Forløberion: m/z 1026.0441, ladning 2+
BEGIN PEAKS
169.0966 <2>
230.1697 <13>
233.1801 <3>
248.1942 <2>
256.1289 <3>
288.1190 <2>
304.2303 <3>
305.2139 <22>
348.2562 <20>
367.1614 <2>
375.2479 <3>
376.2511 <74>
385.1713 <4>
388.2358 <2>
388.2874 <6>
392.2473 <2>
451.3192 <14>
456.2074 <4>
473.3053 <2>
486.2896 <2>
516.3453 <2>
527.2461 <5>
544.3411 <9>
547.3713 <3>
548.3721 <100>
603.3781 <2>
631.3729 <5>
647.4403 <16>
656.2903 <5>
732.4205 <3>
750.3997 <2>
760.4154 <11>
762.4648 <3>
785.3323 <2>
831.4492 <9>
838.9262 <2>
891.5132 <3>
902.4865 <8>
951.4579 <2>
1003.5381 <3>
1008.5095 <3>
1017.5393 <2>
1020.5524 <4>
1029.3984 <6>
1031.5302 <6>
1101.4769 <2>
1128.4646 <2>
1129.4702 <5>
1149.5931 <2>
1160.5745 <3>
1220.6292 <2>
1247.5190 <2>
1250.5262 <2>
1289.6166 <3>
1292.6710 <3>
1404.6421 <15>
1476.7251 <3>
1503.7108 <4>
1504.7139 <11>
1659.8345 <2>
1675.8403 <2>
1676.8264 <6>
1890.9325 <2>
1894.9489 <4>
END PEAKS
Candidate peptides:
1. [+304.2071]-APASEAAEEEDVPK[+304.2071] (confidence 99%)
Monoisotopic mass: 2050.0716 Da | Bond coverage: 13 of 13 | Taxon: Mus musculus | Neutral mass: 2050.074 Da | Peptide ends: one end was not made by the enzyme | Order taken from the database: none
What each peak is:
548.3721	y2
376.2511	b1
305.2139	cleaved tag
348.2562	a1
647.4403	y3
1404.6421	b11
451.3192	y1
760.4154	b5
831.4492	b6
544.3411	b3
902.4865	b7
1031.5302	b8
631.3729	b4
527.2461	int. PASEAA
1503.7108	b12
456.2074	int. PASEA
385.1713	int. PASE
1020.5524	y6
1289.6166	b10
1003.5381	a8
762.4648	y4
891.5132	y5
1160.5745	b9
256.1289	int. PAS
732.4205	a5
1149.5931	y7
288.1190	int. ASE
1220.6292	y8
516.3453	a3
169.0966	int. PA
603.3781	a4
1675.8403	y13
473.3053	b2

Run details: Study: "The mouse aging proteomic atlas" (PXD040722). The sample was taken from Mus musculus. The sample: strain: C57BL/6J; genotype: wild type; mixed in run: ages 6, 15, 24 and 30 months. Peptides were generated by digestion with trypsin. Instrument of acquisition: Orbitrap Fusion Lumos.